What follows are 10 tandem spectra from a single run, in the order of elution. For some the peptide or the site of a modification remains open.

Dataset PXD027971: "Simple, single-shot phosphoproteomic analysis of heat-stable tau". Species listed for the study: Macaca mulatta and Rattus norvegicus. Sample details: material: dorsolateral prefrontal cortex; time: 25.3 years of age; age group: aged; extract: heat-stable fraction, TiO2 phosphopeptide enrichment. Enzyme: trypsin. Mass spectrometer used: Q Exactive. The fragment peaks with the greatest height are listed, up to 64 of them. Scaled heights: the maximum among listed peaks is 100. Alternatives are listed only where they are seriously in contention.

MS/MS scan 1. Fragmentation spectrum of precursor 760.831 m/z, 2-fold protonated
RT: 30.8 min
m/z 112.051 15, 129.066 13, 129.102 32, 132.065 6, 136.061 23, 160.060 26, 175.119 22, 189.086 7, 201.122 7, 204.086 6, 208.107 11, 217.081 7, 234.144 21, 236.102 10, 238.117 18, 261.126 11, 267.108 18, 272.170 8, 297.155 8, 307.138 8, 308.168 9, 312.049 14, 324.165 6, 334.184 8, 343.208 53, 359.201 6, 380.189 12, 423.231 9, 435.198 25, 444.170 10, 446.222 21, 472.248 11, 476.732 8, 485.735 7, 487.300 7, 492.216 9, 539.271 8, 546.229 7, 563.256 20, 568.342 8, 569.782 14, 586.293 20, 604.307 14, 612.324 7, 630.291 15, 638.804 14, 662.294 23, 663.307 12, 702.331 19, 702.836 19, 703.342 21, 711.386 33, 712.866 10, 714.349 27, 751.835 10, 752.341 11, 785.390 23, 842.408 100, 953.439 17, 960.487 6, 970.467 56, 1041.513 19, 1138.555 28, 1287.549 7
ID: AGSS[Phospho]PAQGAQNEPAR - 0.75; alternatively AGS[Phospho]SPAQGAQNEPAR - 0.20
Too few site-determining ions to place the modification firmly.
Fragment matches for the first candidate:
m/z 112.051 15 ?, 129.066 13 b2, 129.102 32 ?, 132.065 6 ?, 136.061 23 ?, 160.060 26 ?, 175.119 22 y1, 189.086 7 ?, 201.122 7 ?, 204.086 6 ?, 208.107 11 ?, 217.081 7 ?, 234.144 21 ?, 236.102 10 ?, 238.117 18 ?, 261.126 11 ?, 267.108 18 ?, 272.170 8 ?, 297.155 8 internal PAQ, 307.138 8 ?, 308.168 9 ?, 312.049 14 ?, 324.165 6 ?, 334.184 8 ?, 343.208 53 y3, 359.201 6 ?, 380.189 12 ?, 423.231 9 ?, 435.198 25 ?, 444.170 10 ?, 446.222 21 ?, 472.248 11 y4, 476.732 8 y9-H2O 2+, 485.735 7 y9 2+, 487.300 7 ?, 492.216 9 ?, 539.271 8 ?, 546.229 7 ?, 563.256 20 ?, 568.342 8 ?, 569.782 14 y11 2+, 586.293 20 y5, 604.307 14 ?, 612.324 7 ?, 630.291 15 ?, 638.804 14 ?, 662.294 23 ?, 663.307 12 ?, 702.331 19 ?, 702.836 19 ?, 703.342 21 ?, 711.386 33 ?, 712.866 10 ?, 714.349 27 y6, 751.835 10 ?, 752.341 11 ?, 785.390 23 y7, 842.408 100 y8, 953.439 17 y9-NH3, 960.487 6 ?, 970.467 56 y9, 1041.513 19 y10, 1138.555 28 y11, 1287.549 7 y12-H2O

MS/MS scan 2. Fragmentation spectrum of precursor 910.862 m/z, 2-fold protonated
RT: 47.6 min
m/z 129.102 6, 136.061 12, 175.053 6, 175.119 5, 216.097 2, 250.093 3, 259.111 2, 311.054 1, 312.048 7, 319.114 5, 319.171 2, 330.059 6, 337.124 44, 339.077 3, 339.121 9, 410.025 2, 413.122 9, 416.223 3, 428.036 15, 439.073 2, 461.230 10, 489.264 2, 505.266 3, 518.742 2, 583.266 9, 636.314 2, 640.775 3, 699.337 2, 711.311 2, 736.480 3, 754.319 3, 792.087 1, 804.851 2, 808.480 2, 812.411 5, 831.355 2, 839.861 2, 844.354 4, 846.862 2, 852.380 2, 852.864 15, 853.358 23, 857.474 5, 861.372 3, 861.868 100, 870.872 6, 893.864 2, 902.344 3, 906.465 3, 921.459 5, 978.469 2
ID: NTSAS[Phospho]DEDERMSVGSR - 0.60; alternatively NTS[Phospho]ASDEDERMSVGSR - 0.35
Too few site-determining ions to place the modification firmly.
Fragment matches for the first candidate:
m/z 129.102 6 ?, 136.061 12 ?, 175.053 6 ?, 175.119 5 y1, 216.097 2 b2, 250.093 3 ?, 259.111 2 ?, 311.054 1 ?, 312.048 7 ?, 319.114 5 ?, 319.171 2 y3, 330.059 6 ?, 337.124 44 ?, 339.077 3 ?, 339.121 9 ?, 410.025 2 ?, 413.122 9 ?, 416.223 3 ?, 428.036 15 ?, 439.073 2 ?, 461.230 10 y8 2+, 489.264 2 ?, 505.266 3 y5, 518.742 2 y9 2+, 583.266 9 y10 2+, 636.314 2 y6, 640.775 3 y11 2+, 699.337 2 ?, 711.311 2 ?, 736.480 3 ?, 754.319 3 y14-H3PO4 2+, 792.087 1 ?, 804.851 2 y15-H3PO4 2+, 808.480 2 ?, 812.411 5 ?, 831.355 2 ?, 839.861 2 ?, 844.354 4 ?, 846.862 2 ?, 852.380 2 ?, 852.864 15 ?, 853.358 23 ?, 857.474 5 ?, 861.372 3 ?, 861.868 100 parent-H3PO4 2+, 870.872 6 ?, 893.864 2 ?, 902.344 3 parent-NH3 2+, 906.465 3 ?, 921.459 5 y8, 978.469 2 ?

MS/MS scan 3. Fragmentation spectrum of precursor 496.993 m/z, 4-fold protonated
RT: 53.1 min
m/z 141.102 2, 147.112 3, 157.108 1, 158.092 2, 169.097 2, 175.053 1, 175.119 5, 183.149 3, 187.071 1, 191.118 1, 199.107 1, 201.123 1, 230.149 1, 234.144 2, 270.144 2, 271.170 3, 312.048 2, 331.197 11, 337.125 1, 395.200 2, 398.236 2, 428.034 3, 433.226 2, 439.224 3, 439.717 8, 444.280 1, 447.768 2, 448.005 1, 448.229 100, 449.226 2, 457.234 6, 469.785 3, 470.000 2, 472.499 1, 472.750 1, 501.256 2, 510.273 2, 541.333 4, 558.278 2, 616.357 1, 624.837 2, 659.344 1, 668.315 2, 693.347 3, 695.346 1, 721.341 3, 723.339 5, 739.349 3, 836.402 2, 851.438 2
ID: ADS[Phospho]RES[Phospho]LKPATKPLPSK - 0.75; alternatively ADS[Phospho]RESLKPAT[Phospho]KPLPSK - 0.05; alternatively ADSRES[Phospho]LKPAT[Phospho]KPLPSK - 0.05
Too few site-determining ions to place the modification firmly.
Fragment matches for the first candidate:
m/z 141.102 2 ?, 147.112 3 y1, 157.108 1 ?, 158.092 2 ?, 169.097 2 ?, 175.053 1 ?, 175.119 5 ?, 183.149 3 ?, 187.071 1 b2, 191.118 1 ?, 199.107 1 ?, 201.123 1 ?, 230.149 1 ?, 234.144 2 y2, 270.144 2 ?, 271.170 3 y5 2+, 312.048 2 ?, 331.197 11 y3, 337.125 1 ?, 395.200 2 ?, 398.236 2 ?, 428.034 3 ?, 433.226 2 ?, 439.224 3 ?, 439.717 8 ?, 444.280 1 y4, 447.768 2 ?, 448.005 1 ?, 448.229 100 ?, 449.226 2 ?, 457.234 6 ?, 469.785 3 y9 2+, 470.000 2 ?, 472.499 1 parent-H3PO4 4+, 472.750 1 parent-H3PO4 4+ iso1, 501.256 2 ?, 510.273 2 ?, 541.333 4 y5, 558.278 2 ?, 616.357 1 ?, 624.837 2 ?, 659.344 1 ?, 668.315 2 ?, 693.347 3 ?, 695.346 1 ?, 721.341 3 ?, 723.339 5 ?, 739.349 3 ?, 836.402 2 ?, 851.438 2 ?

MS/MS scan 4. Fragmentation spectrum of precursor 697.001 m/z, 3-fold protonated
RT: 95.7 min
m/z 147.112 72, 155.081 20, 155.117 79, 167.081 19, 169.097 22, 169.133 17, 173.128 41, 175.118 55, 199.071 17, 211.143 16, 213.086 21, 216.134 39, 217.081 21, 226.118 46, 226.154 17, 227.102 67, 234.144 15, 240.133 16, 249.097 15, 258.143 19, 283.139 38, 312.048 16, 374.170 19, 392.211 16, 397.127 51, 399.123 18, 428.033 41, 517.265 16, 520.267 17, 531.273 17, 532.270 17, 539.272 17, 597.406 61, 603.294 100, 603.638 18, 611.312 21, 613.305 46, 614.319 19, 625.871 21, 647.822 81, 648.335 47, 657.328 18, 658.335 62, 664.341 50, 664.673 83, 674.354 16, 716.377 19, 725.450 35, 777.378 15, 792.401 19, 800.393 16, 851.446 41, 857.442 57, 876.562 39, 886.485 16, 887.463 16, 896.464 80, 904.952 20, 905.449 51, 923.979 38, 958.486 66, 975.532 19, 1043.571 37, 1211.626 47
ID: S[Phospho]LPDRTPFHTSLHQGTSK - 0.98
Fragment matches:
m/z 147.112 72 y1, 155.081 20 ?, 155.117 79 ?, 167.081 19 ?, 169.097 22 ?, 169.133 17 ?, 173.128 41 ?, 175.118 55 ?, 199.071 17 ?, 211.143 16 ?, 213.086 21 ?, 216.134 39 y2-H2O, 217.081 21 ?, 226.118 46 ?, 226.154 17 ?, 227.102 67 ?, 234.144 15 y2, 240.133 16 ?, 249.097 15 ?, 258.143 19 ?, 283.139 38 ?, 312.048 16 ?, 374.170 19 ?, 392.211 16 y4, 397.127 51 ?, 399.123 18 ?, 428.033 41 ?, 517.265 16 b9-H3PO4 2+, 520.267 17 y5, 531.273 17 ?, 532.270 17 ?, 539.272 17 y10-H2O 2+, 597.406 61 ?, 603.294 100 ?, 603.638 18 y16 3+, 611.312 21 ?, 613.305 46 y11-NH3 2+, 614.319 19 ?, 625.871 21 ?, 647.822 81 ?, 648.335 47 ?, 657.328 18 y6, 658.335 62 ?, 664.341 50 parent-H3PO4 3+, 664.673 83 parent-H3PO4 3+ iso1, 674.354 16 ?, 716.377 19 ?, 725.450 35 ?, 777.378 15 ?, 792.401 19 ?, 800.393 16 b14-H3PO4 2+, 851.446 41 ?, 857.442 57 y8, 876.562 39 ?, 886.485 16 ?, 887.463 16 ?, 896.464 80 b8-H3PO4, 904.952 20 y16 2+, 905.449 51 ?, 923.979 38 ?, 958.486 66 y9, 975.532 19 ?, 1043.571 37 ?, 1211.626 47 ?

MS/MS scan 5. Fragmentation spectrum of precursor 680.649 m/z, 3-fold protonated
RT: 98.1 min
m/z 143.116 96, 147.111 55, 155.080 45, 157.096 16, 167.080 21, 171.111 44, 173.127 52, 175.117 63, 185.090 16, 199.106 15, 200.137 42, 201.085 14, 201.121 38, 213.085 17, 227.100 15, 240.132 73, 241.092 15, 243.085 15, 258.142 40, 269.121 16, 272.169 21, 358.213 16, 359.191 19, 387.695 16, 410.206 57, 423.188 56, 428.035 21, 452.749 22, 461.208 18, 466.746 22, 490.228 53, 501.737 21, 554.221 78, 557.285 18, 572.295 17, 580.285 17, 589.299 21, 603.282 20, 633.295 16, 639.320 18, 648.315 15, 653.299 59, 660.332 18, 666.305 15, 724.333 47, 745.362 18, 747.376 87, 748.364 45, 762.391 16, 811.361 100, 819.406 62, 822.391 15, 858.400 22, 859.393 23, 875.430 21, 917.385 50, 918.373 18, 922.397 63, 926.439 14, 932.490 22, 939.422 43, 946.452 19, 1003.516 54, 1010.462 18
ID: GIS[Phospho]LSHQNLAQSAVMM[Oxidation]EK - 0.80; alternatively GISLS[Phospho]HQNLAQSAVMM[Oxidation]EK - 0.15
Too few site-determining ions to place the modification firmly.
Fragment matches for the first candidate:
m/z 143.116 96 a2, 147.111 55 y1, 155.080 45 ?, 157.096 16 ?, 167.080 21 ?, 171.111 44 b2, 173.127 52 internal LS-CO, 175.117 63 ?, 185.090 16 ?, 199.106 15 ?, 200.137 42 ?, 201.085 14 ?, 201.121 38 internal LS, 213.085 17 ?, 227.100 15 ?, 240.132 73 b3-H3PO4, 241.092 15 ?, 243.085 15 ?, 258.142 40 y2-H2O, 269.121 16 ?, 272.169 21 ?, 358.213 16 ?, 359.191 19 y3-CH4SO, 387.695 16 ?, 410.206 57 b8-H3PO4 2+, 423.188 56 y3, 428.035 21 ?, 452.749 22 ?, 461.208 18 y8-H2O 2+, 466.746 22 b9-H3PO4 2+, 490.228 53 y4-CH4SO, 501.737 21 ?, 554.221 78 y4, 557.285 18 ?, 572.295 17 ?, 580.285 17 ?, 589.299 21 y5-CH4SO, 603.282 20 ?, 633.295 16 ?, 639.320 18 ?, 648.315 15 ?, 653.299 59 y5, 660.332 18 y6-CH4SO, 666.305 15 ?, 724.333 47 y6, 745.362 18 ?, 747.376 87 ?, 748.364 45 ?, 762.391 16 ?, 811.361 100 y7, 819.406 62 b8-H3PO4, 822.391 15 ?, 858.400 22 ?, 859.393 23 ?, 875.430 21 ?, 917.385 50 b8, 918.373 18 ?, 922.397 63 y8-NH3, 926.439 14 ?, 932.490 22 b9-H3PO4, 939.422 43 y8, 946.452 19 ?, 1003.516 54 b10-H3PO4, 1010.462 18 y9

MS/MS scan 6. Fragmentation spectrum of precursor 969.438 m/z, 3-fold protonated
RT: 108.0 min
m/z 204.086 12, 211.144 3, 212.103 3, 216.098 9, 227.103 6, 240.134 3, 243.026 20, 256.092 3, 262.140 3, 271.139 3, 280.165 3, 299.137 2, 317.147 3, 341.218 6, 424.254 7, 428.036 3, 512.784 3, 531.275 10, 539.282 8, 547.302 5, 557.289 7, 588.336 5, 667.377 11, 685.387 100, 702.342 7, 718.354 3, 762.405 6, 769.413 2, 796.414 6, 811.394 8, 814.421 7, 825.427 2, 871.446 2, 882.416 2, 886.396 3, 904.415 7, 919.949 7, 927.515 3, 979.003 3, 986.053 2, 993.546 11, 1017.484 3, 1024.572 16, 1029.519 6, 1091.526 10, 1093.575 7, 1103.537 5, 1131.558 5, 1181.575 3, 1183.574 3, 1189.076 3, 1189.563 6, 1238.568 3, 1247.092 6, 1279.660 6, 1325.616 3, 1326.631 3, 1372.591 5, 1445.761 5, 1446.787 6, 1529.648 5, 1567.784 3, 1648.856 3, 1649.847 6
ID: SAGTDDGFTDFKTADSVS[Phospho]PLEPPTKDK - 0.98
Fragment matches:
m/z 204.086 12 ?, 211.144 3 internal PL, 212.103 3 ?, 216.098 9 b3, 227.103 6 internal EP, 240.134 3 ?, 243.026 20 ?, 256.092 3 ?, 262.140 3 y2, 271.139 3 ?, 280.165 3 ?, 299.137 2 b4-H2O, 317.147 3 b4, 341.218 6 ?, 424.254 7 internal PPTK, 428.036 3 ?, 512.784 3 y9 2+, 531.275 10 ?, 539.282 8 internal PPTKD, 547.302 5 y10-H3PO4 2+, 557.289 7 ?, 588.336 5 y5, 667.377 11 y6-H2O, 685.387 100 y6, 702.342 7 ?, 718.354 3 ?, 762.405 6 ?, 769.413 2 ?, 796.414 6 y7-H2O, 811.394 8 ?, 814.421 7 y7, 825.427 2 ?, 871.446 2 ?, 882.416 2 ?, 886.396 3 ?, 904.415 7 ?, 919.949 7 ?, 927.515 3 y8, 979.003 3 y18-H3PO4 2+, 986.053 2 ?, 993.546 11 ?, 1017.484 3 ?, 1024.572 16 y9, 1029.519 6 y19-H3PO4 2+, 1091.526 10 ?, 1093.575 7 y10-H3PO4, 1103.537 5 ?, 1131.558 5 y21-H3PO4 2+, 1181.575 3 ?, 1183.574 3 ?, 1189.076 3 y22-H3PO4 2+, 1189.563 6 ?, 1238.568 3 ?, 1247.092 6 ?, 1279.660 6 ?, 1325.616 3 y25-H3PO4 2+, 1326.631 3 ?, 1372.591 5 ?, 1445.761 5 ?, 1446.787 6 ?, 1529.648 5 b15, 1567.784 3 ?, 1648.856 3 ?, 1649.847 6 ?

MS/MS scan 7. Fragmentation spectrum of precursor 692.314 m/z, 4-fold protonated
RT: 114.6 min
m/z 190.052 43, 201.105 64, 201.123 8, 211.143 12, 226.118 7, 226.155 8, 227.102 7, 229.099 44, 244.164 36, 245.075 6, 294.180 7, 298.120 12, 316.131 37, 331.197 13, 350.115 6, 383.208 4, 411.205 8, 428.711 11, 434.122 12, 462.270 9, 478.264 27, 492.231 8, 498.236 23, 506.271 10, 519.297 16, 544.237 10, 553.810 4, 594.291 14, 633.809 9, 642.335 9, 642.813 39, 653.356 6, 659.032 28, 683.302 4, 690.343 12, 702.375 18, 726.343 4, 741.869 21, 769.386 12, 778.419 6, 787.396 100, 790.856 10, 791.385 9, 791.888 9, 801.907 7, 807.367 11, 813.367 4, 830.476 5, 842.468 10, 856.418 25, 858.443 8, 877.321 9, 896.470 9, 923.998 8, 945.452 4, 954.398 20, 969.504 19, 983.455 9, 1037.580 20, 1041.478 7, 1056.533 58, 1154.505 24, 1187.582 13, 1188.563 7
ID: [Acetyl]-M[Oxidation]EDLDQSPLVSSSDS[Phospho]PPRPQPAFK - 0.80
Fragment matches:
m/z 190.052 43 b1, 201.105 64 ?, 201.123 8 ?, 211.143 12 ?, 226.118 7 ?, 226.155 8 ?, 227.102 7 ?, 229.099 44 ?, 244.164 36 ?, 245.075 6 ?, 294.180 7 y2, 298.120 12 ?, 316.131 37 ?, 331.197 13 ?, 350.115 6 ?, 383.208 4 ?, 411.205 8 ?, 428.711 11 ?, 434.122 12 b3, 462.270 9 y4, 478.264 27 ?, 492.231 8 ?, 498.236 23 ?, 506.271 10 ?, 519.297 16 y9 2+, 544.237 10 ?, 553.810 4 y10-H3PO4 2+, 594.291 14 ?, 633.809 9 ?, 642.335 9 ?, 642.813 39 ?, 653.356 6 ?, 659.032 28 ?, 683.302 4 ?, 690.343 12 ?, 702.375 18 ?, 726.343 4 ?, 741.869 21 y14-H3PO4 2+, 769.386 12 ?, 778.419 6 ?, 787.396 100 ?, 790.856 10 y14 2+, 791.385 9 ?, 791.888 9 ?, 801.907 7 ?, 807.367 11 ?, 813.367 4 ?, 830.476 5 ?, 842.468 10 ?, 856.418 25 ?, 858.443 8 ?, 877.321 9 b7, 896.470 9 y17-H3PO4 2+, 923.998 8 ?, 945.452 4 y17 2+, 954.398 20 ?, 969.504 19 ?, 983.455 9 ?, 1037.580 20 y9, 1041.478 7 ?, 1056.533 58 ?, 1154.505 24 ?, 1187.582 13 ?, 1188.563 7 ?

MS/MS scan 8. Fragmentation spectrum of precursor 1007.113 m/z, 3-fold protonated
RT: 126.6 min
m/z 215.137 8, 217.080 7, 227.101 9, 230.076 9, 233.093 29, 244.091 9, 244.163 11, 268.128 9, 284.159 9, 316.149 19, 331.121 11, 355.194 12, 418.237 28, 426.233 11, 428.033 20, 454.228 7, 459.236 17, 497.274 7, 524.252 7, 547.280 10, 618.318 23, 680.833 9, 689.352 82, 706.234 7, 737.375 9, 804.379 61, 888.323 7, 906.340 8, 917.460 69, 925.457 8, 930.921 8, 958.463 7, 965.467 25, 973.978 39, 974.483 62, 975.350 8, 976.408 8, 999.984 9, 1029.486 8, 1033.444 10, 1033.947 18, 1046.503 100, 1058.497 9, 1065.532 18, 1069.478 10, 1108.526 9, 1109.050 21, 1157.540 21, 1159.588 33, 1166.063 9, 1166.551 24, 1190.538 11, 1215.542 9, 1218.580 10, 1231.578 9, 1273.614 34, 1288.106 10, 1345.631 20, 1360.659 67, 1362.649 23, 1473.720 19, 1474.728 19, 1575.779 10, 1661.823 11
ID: MTNNEDS[Phospho]LSPTSSTLSNLELDAAEKDR picked at isotope +1 - 0.90
Fragment matches:
m/z 215.137 8 internal TL, 217.080 7 ?, 227.101 9 ?, 230.076 9 ?, 233.093 29 b2, 244.091 9 internal NE, 244.163 11 ?, 268.128 9 ?, 284.159 9 ?, 316.149 19 ?, 331.121 11 ?, 355.194 12 ?, 418.237 28 y3, 426.233 11 ?, 428.033 20 ?, 454.228 7 ?, 459.236 17 y8 2+, 497.274 7 ?, 524.252 7 ?, 547.280 10 y4, 618.318 23 y5, 680.833 9 y12 2+, 689.352 82 y6, 706.234 7 ?, 737.375 9 y13 2+, 804.379 61 y7, 888.323 7 ?, 906.340 8 ?, 917.460 69 y8, 925.457 8 y17 2+, 930.921 8 ?, 958.463 7 ?, 965.467 25 y18-NH3 2+, 973.978 39 y18 2+, 974.483 62 y18 2+ iso1, 975.350 8 ?, 976.408 8 ?, 999.984 9 ?, 1029.486 8 y9-NH3, 1033.444 10 ?, 1033.947 18 ?, 1046.503 100 y9, 1058.497 9 ?, 1065.532 18 y20-NH3 2+, 1069.478 10 ?, 1108.526 9 ?, 1109.050 21 ?, 1157.540 21 y21 2+, 1159.588 33 y10, 1166.063 9 y22-H3PO4 2+, 1166.551 24 ?, 1190.538 11 ?, 1215.542 9 ?, 1218.580 10 ?, 1231.578 9 ?, 1273.614 34 ?, 1288.106 10 ?, 1345.631 20 ?, 1360.659 67 y12, 1362.649 23 ?, 1473.720 19 ?, 1474.728 19 ?, 1575.779 10 ?, 1661.823 11 y15

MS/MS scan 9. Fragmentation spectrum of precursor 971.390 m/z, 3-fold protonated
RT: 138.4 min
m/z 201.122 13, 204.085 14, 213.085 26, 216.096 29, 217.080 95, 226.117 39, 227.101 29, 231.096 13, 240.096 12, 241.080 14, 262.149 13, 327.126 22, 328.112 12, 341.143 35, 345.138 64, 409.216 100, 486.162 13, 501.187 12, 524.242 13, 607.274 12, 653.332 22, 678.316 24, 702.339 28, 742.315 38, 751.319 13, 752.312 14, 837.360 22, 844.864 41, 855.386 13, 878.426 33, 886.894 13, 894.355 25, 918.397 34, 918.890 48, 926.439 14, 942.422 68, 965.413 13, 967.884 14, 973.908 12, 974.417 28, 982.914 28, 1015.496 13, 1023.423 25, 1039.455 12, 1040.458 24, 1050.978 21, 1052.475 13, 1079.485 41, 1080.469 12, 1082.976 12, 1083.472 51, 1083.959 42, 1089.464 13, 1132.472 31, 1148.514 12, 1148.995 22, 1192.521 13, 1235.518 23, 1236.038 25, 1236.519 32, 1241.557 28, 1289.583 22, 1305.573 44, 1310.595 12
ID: SEQSSMSIEFGQES[Phospho]PEHSLAM[Oxidation]DFSR - 0.90
Fragment matches:
m/z 201.122 13 internal SI, 204.085 14 ?, 213.085 26 ?, 216.096 29 internal QS, 217.080 95 b2, 226.117 39 ?, 227.101 29 internal PE, 231.096 13 ?, 240.096 12 ?, 241.080 14 ?, 262.149 13 y2, 327.126 22 b3-H2O, 328.112 12 b3-NH3, 341.143 35 ?, 345.138 64 b3, 409.216 100 y3, 486.162 13 ?, 501.187 12 b5-H2O, 524.242 13 y4, 607.274 12 y5-CH4SO, 653.332 22 ?, 678.316 24 y6-CH4SO, 702.339 28 ?, 742.315 38 y6, 751.319 13 ?, 752.312 14 ?, 837.360 22 ?, 844.864 41 y15-H3PO4 2+, 855.386 13 ?, 878.426 33 y8-CH4SO, 886.894 13 ?, 894.355 25 ?, 918.397 34 y16-H3PO4 2+, 918.890 48 ?, 926.439 14 ?, 942.422 68 y8, 965.413 13 ?, 967.884 14 ?, 973.908 12 ?, 974.417 28 ?, 982.914 28 y17-H3PO4 2+, 1015.496 13 ?, 1023.423 25 ?, 1039.455 12 y18-H3PO4 2+, 1040.458 24 ?, 1050.978 21 ?, 1052.475 13 ?, 1079.485 41 y9, 1080.469 12 ?, 1082.976 12 y19-H3PO4 2+, 1083.472 51 ?, 1083.959 42 ?, 1089.464 13 ?, 1132.472 31 ?, 1148.514 12 ?, 1148.995 22 ?, 1192.521 13 ?, 1235.518 23 y22-H3PO4 2+, 1236.038 25 ?, 1236.519 32 ?, 1241.557 28 ?, 1289.583 22 ?, 1305.573 44 y11, 1310.595 12 ?

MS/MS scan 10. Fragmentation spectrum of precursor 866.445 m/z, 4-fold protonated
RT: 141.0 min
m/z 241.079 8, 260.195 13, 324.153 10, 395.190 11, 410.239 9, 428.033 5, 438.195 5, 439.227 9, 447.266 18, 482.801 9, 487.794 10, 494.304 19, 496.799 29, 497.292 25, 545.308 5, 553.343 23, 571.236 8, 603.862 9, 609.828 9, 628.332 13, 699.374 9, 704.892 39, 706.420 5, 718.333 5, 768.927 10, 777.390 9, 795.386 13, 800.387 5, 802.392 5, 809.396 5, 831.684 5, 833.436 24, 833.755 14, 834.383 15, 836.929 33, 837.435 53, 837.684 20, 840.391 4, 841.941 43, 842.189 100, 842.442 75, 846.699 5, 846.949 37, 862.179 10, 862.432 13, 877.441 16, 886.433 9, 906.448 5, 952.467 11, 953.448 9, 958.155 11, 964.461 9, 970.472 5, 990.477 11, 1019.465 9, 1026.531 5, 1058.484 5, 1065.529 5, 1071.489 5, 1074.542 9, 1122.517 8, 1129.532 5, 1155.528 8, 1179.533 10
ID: RRPTPATLVLTSDQSS[Phospho]PEIDEDRIPNPHLK - 0.80; alternatively RRPTPATLVLTSDQS[Phospho]SPEIDEDRIPNPHLK - 0.10
Too few site-determining ions to place the modification firmly.
Fragment matches for the first candidate:
m/z 241.079 8 ?, 260.195 13 y2, 324.153 10 ?, 395.190 11 ?, 410.239 9 ?, 428.033 5 ?, 438.195 5 ?, 439.227 9 ?, 447.266 18 b8 2+, 482.801 9 ?, 487.794 10 y8 2+, 494.304 19 y4, 496.799 29 b9 2+, 497.292 25 ?, 545.308 5 y9 2+, 553.343 23 b10 2+, 571.236 8 ?, 603.862 9 b11 2+, 609.828 9 y10 2+, 628.332 13 ?, 699.374 9 ?, 704.892 39 b13 2+, 706.420 5 ?, 718.333 5 ?, 768.927 10 b14 2+, 777.390 9 ?, 795.386 13 ?, 800.387 5 ?, 802.392 5 ?, 809.396 5 ?, 831.684 5 ?, 833.436 24 ?, 833.755 14 ?, 834.383 15 ?, 836.929 33 y14 2+, 837.435 53 y14 2+ iso1, 837.684 20 ?, 840.391 4 ?, 841.941 43 parent-H3PO4 4+, 842.189 100 parent-H3PO4 4+ iso1, 842.442 75 parent-H3PO4 4+ iso2, 846.699 5 ?, 846.949 37 b16-H3PO4 2+, 862.179 10 parent-NH3 4+, 862.432 13 parent-NH3 4+ iso1, 877.441 16 ?, 886.433 9 ?, 906.448 5 ?, 952.467 11 b25 3+, 953.448 9 ?, 958.155 11 ?, 964.461 9 ?, 970.472 5 ?, 990.477 11 b26 3+, 1019.465 9 y17-NH3 2+, 1026.531 5 ?, 1058.484 5 ?, 1065.529 5 b19 2+, 1071.489 5 ?, 1074.542 9 ?, 1122.517 8 ?, 1129.532 5 ?, 1155.528 8 ?, 1179.533 10 y20 2+